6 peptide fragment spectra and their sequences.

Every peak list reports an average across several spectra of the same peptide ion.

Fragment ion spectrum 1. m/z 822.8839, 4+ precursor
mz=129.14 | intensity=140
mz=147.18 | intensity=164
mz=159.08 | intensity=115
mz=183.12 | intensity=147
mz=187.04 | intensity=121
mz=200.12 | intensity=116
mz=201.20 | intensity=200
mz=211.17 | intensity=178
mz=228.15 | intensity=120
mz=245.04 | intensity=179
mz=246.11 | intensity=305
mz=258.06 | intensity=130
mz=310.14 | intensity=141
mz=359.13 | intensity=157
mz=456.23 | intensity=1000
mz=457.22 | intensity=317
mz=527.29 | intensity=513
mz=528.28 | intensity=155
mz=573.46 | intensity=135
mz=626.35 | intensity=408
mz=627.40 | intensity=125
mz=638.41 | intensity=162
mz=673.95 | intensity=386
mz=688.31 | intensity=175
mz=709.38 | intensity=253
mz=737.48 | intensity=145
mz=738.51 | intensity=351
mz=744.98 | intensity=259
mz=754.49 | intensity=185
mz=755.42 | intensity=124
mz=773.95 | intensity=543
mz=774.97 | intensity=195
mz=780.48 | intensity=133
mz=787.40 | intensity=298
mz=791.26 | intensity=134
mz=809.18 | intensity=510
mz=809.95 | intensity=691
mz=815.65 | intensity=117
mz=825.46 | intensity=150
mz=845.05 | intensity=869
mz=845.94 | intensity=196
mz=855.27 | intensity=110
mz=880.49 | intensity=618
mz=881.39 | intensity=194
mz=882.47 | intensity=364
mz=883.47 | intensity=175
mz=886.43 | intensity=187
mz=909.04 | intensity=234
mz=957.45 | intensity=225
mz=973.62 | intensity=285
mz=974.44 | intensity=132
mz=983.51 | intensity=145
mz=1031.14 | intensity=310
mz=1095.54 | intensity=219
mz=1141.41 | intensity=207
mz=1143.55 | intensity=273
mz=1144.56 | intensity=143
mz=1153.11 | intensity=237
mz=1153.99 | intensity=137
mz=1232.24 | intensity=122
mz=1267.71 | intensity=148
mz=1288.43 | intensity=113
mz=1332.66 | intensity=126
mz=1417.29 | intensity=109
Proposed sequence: AEPAEHRPAEEEEAAAAGEDEDTGAQ(deam)VAPIVK (99%)
Modifications: deamidation on Q26
Bond coverage: 21 of 31
Identified fragments:
mz=129.14 | intensity=140 | ann=y1-18
mz=147.18 | intensity=164 | ann=y1
mz=159.08 | intensity=115 | ann=unassigned
mz=183.12 | intensity=147 | ann=unassigned
mz=187.04 | intensity=121 | ann=unassigned
mz=200.12 | intensity=116 | ann=unassigned
mz=201.20 | intensity=200 | ann=unassigned
mz=211.17 | intensity=178 | ann=unassigned
mz=228.15 | intensity=120 | ann=y2-18
mz=245.04 | intensity=179 | ann=unassigned
mz=246.11 | intensity=305 | ann=y2
mz=258.06 | intensity=130 | ann=unassigned
mz=310.14 | intensity=141 | ann=unassigned
mz=359.13 | intensity=157 | ann=y3
mz=456.23 | intensity=1000 | ann=y4
mz=457.22 | intensity=317 | ann=y4 13C
mz=527.29 | intensity=513 | ann=y5
mz=528.28 | intensity=155 | ann=y5 13C
mz=573.46 | intensity=135 | ann=unassigned
mz=626.35 | intensity=408 | ann=y6
mz=627.40 | intensity=125 | ann=y6 13C
mz=638.41 | intensity=162 | ann=unassigned
mz=673.95 | intensity=386 | ann=b12^2
mz=688.31 | intensity=175 | ann=unassigned
mz=709.38 | intensity=253 | ann=unassigned
mz=737.48 | intensity=145 | ann=unassigned
mz=738.51 | intensity=351 | ann=b13^2
mz=744.98 | intensity=259 | ann=unassigned
mz=754.49 | intensity=185 | ann=unassigned
mz=755.42 | intensity=124 | ann=y7
mz=773.95 | intensity=543 | ann=b14^2
mz=774.97 | intensity=195 | ann=unassigned
mz=780.48 | intensity=133 | ann=unassigned
mz=787.40 | intensity=298 | ann=unassigned
mz=791.26 | intensity=134 | ann=b7
mz=809.18 | intensity=510 | ann=b15^2
mz=809.95 | intensity=691 | ann=unassigned
mz=815.65 | intensity=117 | ann=unassigned
mz=825.46 | intensity=150 | ann=unassigned
mz=845.05 | intensity=869 | ann=b16^2
mz=845.94 | intensity=196 | ann=unassigned
mz=855.27 | intensity=110 | ann=unassigned
mz=880.49 | intensity=618 | ann=b17^2
mz=881.39 | intensity=194 | ann=unassigned
mz=882.47 | intensity=364 | ann=unassigned
mz=883.47 | intensity=175 | ann=y9
mz=886.43 | intensity=187 | ann=unassigned
mz=909.04 | intensity=234 | ann=b18^2
mz=957.45 | intensity=225 | ann=unassigned
mz=973.62 | intensity=285 | ann=b19^2
mz=974.44 | intensity=132 | ann=unassigned
mz=983.51 | intensity=145 | ann=unassigned
mz=1031.14 | intensity=310 | ann=b20^2
mz=1095.54 | intensity=219 | ann=b21^2
mz=1141.41 | intensity=207 | ann=unassigned
mz=1143.55 | intensity=273 | ann=unassigned
mz=1144.56 | intensity=143 | ann=unassigned
mz=1153.11 | intensity=237 | ann=b22^2
mz=1153.99 | intensity=137 | ann=unassigned
mz=1232.24 | intensity=122 | ann=b24^2
mz=1267.71 | intensity=148 | ann=b25^2
mz=1288.43 | intensity=113 | ann=unassigned
mz=1332.66 | intensity=126 | ann=unassigned
mz=1417.29 | intensity=109 | ann=b28^2

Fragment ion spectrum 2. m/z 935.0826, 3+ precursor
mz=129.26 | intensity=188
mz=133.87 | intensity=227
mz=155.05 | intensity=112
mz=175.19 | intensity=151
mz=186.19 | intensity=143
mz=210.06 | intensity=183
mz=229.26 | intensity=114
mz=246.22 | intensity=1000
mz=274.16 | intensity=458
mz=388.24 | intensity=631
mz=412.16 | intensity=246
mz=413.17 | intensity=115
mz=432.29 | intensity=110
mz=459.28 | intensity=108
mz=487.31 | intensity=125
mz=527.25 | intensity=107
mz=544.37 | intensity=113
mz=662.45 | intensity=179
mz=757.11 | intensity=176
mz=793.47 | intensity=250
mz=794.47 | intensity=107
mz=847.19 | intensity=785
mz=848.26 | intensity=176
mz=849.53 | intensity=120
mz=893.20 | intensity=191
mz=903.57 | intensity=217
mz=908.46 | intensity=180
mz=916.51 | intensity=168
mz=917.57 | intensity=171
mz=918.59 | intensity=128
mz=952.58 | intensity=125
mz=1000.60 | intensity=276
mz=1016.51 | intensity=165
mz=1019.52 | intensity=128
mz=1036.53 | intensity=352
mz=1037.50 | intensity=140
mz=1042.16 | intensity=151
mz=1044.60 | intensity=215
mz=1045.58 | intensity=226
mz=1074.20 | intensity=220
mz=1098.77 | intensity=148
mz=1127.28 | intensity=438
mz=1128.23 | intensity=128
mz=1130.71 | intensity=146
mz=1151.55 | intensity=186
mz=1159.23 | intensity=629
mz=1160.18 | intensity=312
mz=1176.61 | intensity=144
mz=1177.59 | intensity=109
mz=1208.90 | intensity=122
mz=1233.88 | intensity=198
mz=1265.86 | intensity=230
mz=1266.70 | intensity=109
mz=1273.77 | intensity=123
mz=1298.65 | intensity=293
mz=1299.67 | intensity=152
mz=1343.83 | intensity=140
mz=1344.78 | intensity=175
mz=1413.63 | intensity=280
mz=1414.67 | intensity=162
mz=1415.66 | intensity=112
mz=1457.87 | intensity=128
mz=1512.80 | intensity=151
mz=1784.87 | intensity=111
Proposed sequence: C(cam)INVGLM(ox)SQSGQVDFDQDMTEREK (99%)
Modifications: carbamidomethylation on C1 and oxidation on M7
Bond coverage: 17 of 23
Identified fragments:
mz=129.26 | intensity=188 | ann=unassigned
mz=133.87 | intensity=227 | ann=unassigned
mz=155.05 | intensity=112 | ann=unassigned
mz=175.19 | intensity=151 | ann=unassigned
mz=186.19 | intensity=143 | ann=unassigned
mz=210.06 | intensity=183 | ann=unassigned
mz=229.26 | intensity=114 | ann=unassigned
mz=246.22 | intensity=1000 | ann=a2
mz=274.16 | intensity=458 | ann=b2
mz=388.24 | intensity=631 | ann=b3
mz=412.16 | intensity=246 | ann=unassigned
mz=413.17 | intensity=115 | ann=unassigned
mz=432.29 | intensity=110 | ann=y3
mz=459.28 | intensity=108 | ann=a4
mz=487.31 | intensity=125 | ann=b4
mz=527.25 | intensity=107 | ann=b5-17
mz=544.37 | intensity=113 | ann=b5
mz=662.45 | intensity=179 | ann=y5
mz=757.11 | intensity=176 | ann=y12^2
mz=793.47 | intensity=250 | ann=y6
mz=794.47 | intensity=107 | ann=y6 13C
mz=847.19 | intensity=785 | ann=unassigned
mz=848.26 | intensity=176 | ann=unassigned
mz=849.53 | intensity=120 | ann=y14^2
mz=893.20 | intensity=191 | ann=y15^2
mz=903.57 | intensity=217 | ann=unassigned
mz=908.46 | intensity=180 | ann=y7
mz=916.51 | intensity=168 | ann=unassigned
mz=917.57 | intensity=171 | ann=unassigned
mz=918.59 | intensity=128 | ann=unassigned
mz=952.58 | intensity=125 | ann=unassigned
mz=1000.60 | intensity=276 | ann=y17^2
mz=1016.51 | intensity=165 | ann=unassigned
mz=1019.52 | intensity=128 | ann=b9
mz=1036.53 | intensity=352 | ann=y8
mz=1037.50 | intensity=140 | ann=y8 13C
mz=1042.16 | intensity=151 | ann=unassigned
mz=1044.60 | intensity=215 | ann=unassigned
mz=1045.58 | intensity=226 | ann=unassigned
mz=1074.20 | intensity=220 | ann=y18^2
mz=1098.77 | intensity=148 | ann=unassigned
mz=1127.28 | intensity=438 | ann=unassigned
mz=1128.23 | intensity=128 | ann=unassigned
mz=1130.71 | intensity=146 | ann=y19^2
mz=1151.55 | intensity=186 | ann=y9
mz=1159.23 | intensity=629 | ann=y20^2
mz=1160.18 | intensity=312 | ann=unassigned
mz=1176.61 | intensity=144 | ann=unassigned
mz=1177.59 | intensity=109 | ann=unassigned
mz=1208.90 | intensity=122 | ann=y21^2
mz=1233.88 | intensity=198 | ann=unassigned
mz=1265.86 | intensity=230 | ann=y22^2
mz=1266.70 | intensity=109 | ann=unassigned
mz=1273.77 | intensity=123 | ann=unassigned
mz=1298.65 | intensity=293 | ann=y10
mz=1299.67 | intensity=152 | ann=y10 13C
mz=1343.83 | intensity=140 | ann=unassigned
mz=1344.78 | intensity=175 | ann=unassigned
mz=1413.63 | intensity=280 | ann=y11
mz=1414.67 | intensity=162 | ann=y11 13C
mz=1415.66 | intensity=112 | ann=unassigned
mz=1457.87 | intensity=128 | ann=unassigned
mz=1512.80 | intensity=151 | ann=y12
mz=1784.87 | intensity=111 | ann=y15

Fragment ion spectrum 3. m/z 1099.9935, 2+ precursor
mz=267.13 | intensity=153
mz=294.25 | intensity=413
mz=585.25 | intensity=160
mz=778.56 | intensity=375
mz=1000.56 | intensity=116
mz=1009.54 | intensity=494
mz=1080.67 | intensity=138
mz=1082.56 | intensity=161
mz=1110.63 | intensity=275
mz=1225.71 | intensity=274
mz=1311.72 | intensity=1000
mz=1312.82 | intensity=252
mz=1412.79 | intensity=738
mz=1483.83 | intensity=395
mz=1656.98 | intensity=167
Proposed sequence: DVAGNSGDATSGGTSGSGQVAEFK (90%)
Modifications: none
Bond coverage: 7 of 23
Identified fragments:
mz=267.13 | intensity=153 | ann=unassigned
mz=294.25 | intensity=413 | ann=y2
mz=585.25 | intensity=160 | ann=unassigned
mz=778.56 | intensity=375 | ann=y7
mz=1000.56 | intensity=116 | ann=unassigned
mz=1009.54 | intensity=494 | ann=y10
mz=1080.67 | intensity=138 | ann=unassigned
mz=1082.56 | intensity=161 | ann=unassigned
mz=1110.63 | intensity=275 | ann=y11
mz=1225.71 | intensity=274 | ann=unassigned
mz=1311.72 | intensity=1000 | ann=y14
mz=1312.82 | intensity=252 | ann=y14 13C
mz=1412.79 | intensity=738 | ann=y15
mz=1483.83 | intensity=395 | ann=y16
mz=1656.98 | intensity=167 | ann=unassigned

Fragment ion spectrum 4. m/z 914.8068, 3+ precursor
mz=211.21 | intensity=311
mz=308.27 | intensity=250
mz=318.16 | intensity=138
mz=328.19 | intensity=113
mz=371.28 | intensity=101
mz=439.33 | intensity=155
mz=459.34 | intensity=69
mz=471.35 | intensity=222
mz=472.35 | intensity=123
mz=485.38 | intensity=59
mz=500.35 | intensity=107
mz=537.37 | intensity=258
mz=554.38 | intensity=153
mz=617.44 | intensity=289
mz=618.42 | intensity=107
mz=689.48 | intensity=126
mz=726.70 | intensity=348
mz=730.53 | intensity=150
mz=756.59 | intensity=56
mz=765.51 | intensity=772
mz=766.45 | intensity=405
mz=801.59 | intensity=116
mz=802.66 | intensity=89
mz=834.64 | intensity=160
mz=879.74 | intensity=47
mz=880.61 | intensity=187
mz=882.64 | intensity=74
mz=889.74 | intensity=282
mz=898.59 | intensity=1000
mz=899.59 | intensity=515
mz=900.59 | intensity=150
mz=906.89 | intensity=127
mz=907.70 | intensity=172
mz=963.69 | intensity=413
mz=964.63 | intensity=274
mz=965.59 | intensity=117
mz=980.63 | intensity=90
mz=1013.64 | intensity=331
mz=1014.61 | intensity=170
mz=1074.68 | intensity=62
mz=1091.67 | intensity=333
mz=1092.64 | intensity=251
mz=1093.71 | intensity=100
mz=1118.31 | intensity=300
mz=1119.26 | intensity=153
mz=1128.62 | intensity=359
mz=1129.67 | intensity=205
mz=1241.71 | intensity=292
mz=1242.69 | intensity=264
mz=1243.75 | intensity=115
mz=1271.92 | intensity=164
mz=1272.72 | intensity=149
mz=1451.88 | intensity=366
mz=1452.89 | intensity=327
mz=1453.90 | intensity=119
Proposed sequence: AEPPIYYMPTKPIIDDPAIVEQNK (99%)
Modifications: none
Bond coverage: 12 of 23
Identified fragments:
mz=211.21 | intensity=311 | ann=unassigned
mz=308.27 | intensity=250 | ann=unassigned
mz=318.16 | intensity=138 | ann=unassigned
mz=328.19 | intensity=113 | ann=unassigned
mz=371.28 | intensity=101 | ann=y3-18
mz=439.33 | intensity=155 | ann=unassigned
mz=459.34 | intensity=69 | ann=unassigned
mz=471.35 | intensity=222 | ann=unassigned
mz=472.35 | intensity=123 | ann=unassigned
mz=485.38 | intensity=59 | ann=unassigned
mz=500.35 | intensity=107 | ann=y4-18
mz=537.37 | intensity=258 | ann=unassigned
mz=554.38 | intensity=153 | ann=unassigned
mz=617.44 | intensity=289 | ann=y5
mz=618.42 | intensity=107 | ann=y5 13C
mz=689.48 | intensity=126 | ann=unassigned
mz=726.70 | intensity=348 | ann=y13^2
mz=730.53 | intensity=150 | ann=y6
mz=756.59 | intensity=56 | ann=unassigned
mz=765.51 | intensity=772 | ann=unassigned
mz=766.45 | intensity=405 | ann=unassigned
mz=801.59 | intensity=116 | ann=y7
mz=802.66 | intensity=89 | ann=unassigned
mz=834.64 | intensity=160 | ann=b7
mz=879.74 | intensity=47 | ann=unassigned
mz=880.61 | intensity=187 | ann=y8-18 or y16-18^2
mz=882.64 | intensity=74 | ann=unassigned
mz=889.74 | intensity=282 | ann=y16^2
mz=898.59 | intensity=1000 | ann=y8
mz=899.59 | intensity=515 | ann=y8 13C
mz=900.59 | intensity=150 | ann=unassigned
mz=906.89 | intensity=127 | ann=unassigned
mz=907.70 | intensity=172 | ann=unassigned
mz=963.69 | intensity=413 | ann=unassigned
mz=964.63 | intensity=274 | ann=unassigned
mz=965.59 | intensity=117 | ann=unassigned
mz=980.63 | intensity=90 | ann=unassigned
mz=1013.64 | intensity=331 | ann=y9
mz=1014.61 | intensity=170 | ann=y9 13C
mz=1074.68 | intensity=62 | ann=unassigned
mz=1091.67 | intensity=333 | ann=unassigned
mz=1092.64 | intensity=251 | ann=unassigned
mz=1093.71 | intensity=100 | ann=unassigned
mz=1118.31 | intensity=300 | ann=y19^2
mz=1119.26 | intensity=153 | ann=unassigned
mz=1128.62 | intensity=359 | ann=y10
mz=1129.67 | intensity=205 | ann=y10 13C
mz=1241.71 | intensity=292 | ann=y11
mz=1242.69 | intensity=264 | ann=y11 13C
mz=1243.75 | intensity=115 | ann=unassigned
mz=1271.92 | intensity=164 | ann=y22^2
mz=1272.72 | intensity=149 | ann=unassigned
mz=1451.88 | intensity=366 | ann=y13
mz=1452.89 | intensity=327 | ann=y13 13C
mz=1453.90 | intensity=119 | ann=unassigned

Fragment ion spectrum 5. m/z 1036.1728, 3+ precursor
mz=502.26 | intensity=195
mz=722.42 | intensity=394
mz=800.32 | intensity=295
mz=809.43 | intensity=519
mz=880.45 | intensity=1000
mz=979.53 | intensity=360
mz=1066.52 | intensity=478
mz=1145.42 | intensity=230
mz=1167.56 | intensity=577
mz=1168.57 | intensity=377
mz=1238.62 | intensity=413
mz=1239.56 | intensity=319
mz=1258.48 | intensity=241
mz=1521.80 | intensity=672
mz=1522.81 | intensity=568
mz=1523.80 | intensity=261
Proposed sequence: EQEEAAAASEELPVMPWATSVASGYTLLR (90%)
Modifications: none
Bond coverage: 12 of 28
Identified fragments:
mz=502.26 | intensity=195 | ann=y4
mz=722.42 | intensity=394 | ann=y6
mz=800.32 | intensity=295 | ann=b8
mz=809.43 | intensity=519 | ann=y7
mz=880.45 | intensity=1000 | ann=y8
mz=979.53 | intensity=360 | ann=y9
mz=1066.52 | intensity=478 | ann=y10
mz=1145.42 | intensity=230 | ann=b11
mz=1167.56 | intensity=577 | ann=y11
mz=1168.57 | intensity=377 | ann=y11 13C
mz=1238.62 | intensity=413 | ann=y12
mz=1239.56 | intensity=319 | ann=y12 13C
mz=1258.48 | intensity=241 | ann=b12
mz=1521.80 | intensity=672 | ann=y14
mz=1522.81 | intensity=568 | ann=y14 13C
mz=1523.80 | intensity=261 | ann=unassigned

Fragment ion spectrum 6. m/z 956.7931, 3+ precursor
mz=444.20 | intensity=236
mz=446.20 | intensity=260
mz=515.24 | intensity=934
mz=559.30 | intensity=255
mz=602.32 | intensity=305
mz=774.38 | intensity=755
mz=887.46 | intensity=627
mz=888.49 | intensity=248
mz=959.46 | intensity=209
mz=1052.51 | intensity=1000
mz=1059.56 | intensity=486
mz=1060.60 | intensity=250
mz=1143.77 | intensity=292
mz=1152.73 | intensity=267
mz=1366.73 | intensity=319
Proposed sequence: ADGSSFPSFNLGAATNGGSATALATSAEAPK (90%)
Modifications: none
Bond coverage: 7 of 30
Identified fragments:
mz=444.20 | intensity=236 | ann=y4
mz=446.20 | intensity=260 | ann=unassigned
mz=515.24 | intensity=934 | ann=y5
mz=559.30 | intensity=255 | ann=unassigned
mz=602.32 | intensity=305 | ann=y6
mz=774.38 | intensity=755 | ann=y8
mz=887.46 | intensity=627 | ann=y9
mz=888.49 | intensity=248 | ann=y9 13C
mz=959.46 | intensity=209 | ann=unassigned
mz=1052.51 | intensity=1000 | ann=unassigned
mz=1059.56 | intensity=486 | ann=y11
mz=1060.60 | intensity=250 | ann=unassigned
mz=1143.77 | intensity=292 | ann=y25-18^2
mz=1152.73 | intensity=267 | ann=y25^2
mz=1366.73 | intensity=319 | ann=unassigned

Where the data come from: The biological material was derived from Zea mays. Fragmented using HCD. Low-resolution MS/MS; allow 0.5 m/z on fragment masses.